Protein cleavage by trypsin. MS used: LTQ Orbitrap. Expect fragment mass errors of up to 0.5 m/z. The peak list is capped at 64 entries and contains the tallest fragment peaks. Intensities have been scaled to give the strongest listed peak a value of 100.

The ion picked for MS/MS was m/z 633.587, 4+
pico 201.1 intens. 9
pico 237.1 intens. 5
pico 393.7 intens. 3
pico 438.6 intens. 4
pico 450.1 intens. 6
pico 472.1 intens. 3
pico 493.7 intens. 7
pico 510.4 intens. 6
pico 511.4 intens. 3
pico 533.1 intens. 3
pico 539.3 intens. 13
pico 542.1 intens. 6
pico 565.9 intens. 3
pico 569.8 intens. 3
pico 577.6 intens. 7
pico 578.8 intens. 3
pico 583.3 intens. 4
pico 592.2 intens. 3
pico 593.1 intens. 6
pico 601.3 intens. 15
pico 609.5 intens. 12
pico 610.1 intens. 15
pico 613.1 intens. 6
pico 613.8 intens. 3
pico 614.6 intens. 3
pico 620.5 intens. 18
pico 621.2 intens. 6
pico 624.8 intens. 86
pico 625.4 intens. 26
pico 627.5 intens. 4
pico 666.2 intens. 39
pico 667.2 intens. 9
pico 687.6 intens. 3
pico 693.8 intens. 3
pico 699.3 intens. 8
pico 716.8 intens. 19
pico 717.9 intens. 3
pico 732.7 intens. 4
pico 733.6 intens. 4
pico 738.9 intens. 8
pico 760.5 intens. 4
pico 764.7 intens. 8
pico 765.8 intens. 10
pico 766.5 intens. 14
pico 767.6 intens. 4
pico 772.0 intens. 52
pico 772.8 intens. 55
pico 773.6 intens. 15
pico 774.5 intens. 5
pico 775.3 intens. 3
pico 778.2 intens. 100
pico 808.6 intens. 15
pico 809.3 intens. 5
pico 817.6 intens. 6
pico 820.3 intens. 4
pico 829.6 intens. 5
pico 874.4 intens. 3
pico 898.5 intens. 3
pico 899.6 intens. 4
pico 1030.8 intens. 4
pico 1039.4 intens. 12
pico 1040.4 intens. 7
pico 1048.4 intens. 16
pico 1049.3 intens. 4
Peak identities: 609.5 y10 2+, 666.2 y11 2+, 716.8 y12 2+, 1048.4 y18 2+, 699.3 y18 3+, 778.2 y20 3+, 201.1 b2, 899.6 b8, 601.3 b11 2+, 772.0 b14 2+, 829.6 b15 2+, 764.7 y13-H2O 2+, 766.5 b7-H2O, 1039.4 y18-H2O 2+ or y18-NH3 2+, 767.6 b7-H2O isotope
Peptide: SIVHPSYN[Deamidated]SNTLNNDIM[Oxidation]LIKLK (prob. 0.50); SIVHPSYNSN[Deamidated]TLNNDIM[Oxidation]LIKLK (prob. 0.30); SIVHPSYNSNTLNN[Deamidated]DIM[Oxidation]LIKLK (prob. 0.10); SIVHPSYNSNTLN[Deamidated]NDIM[Oxidation]LIKLK (prob. 0.05)
Source protein: Serine protease 1 (PRSS1, P00760)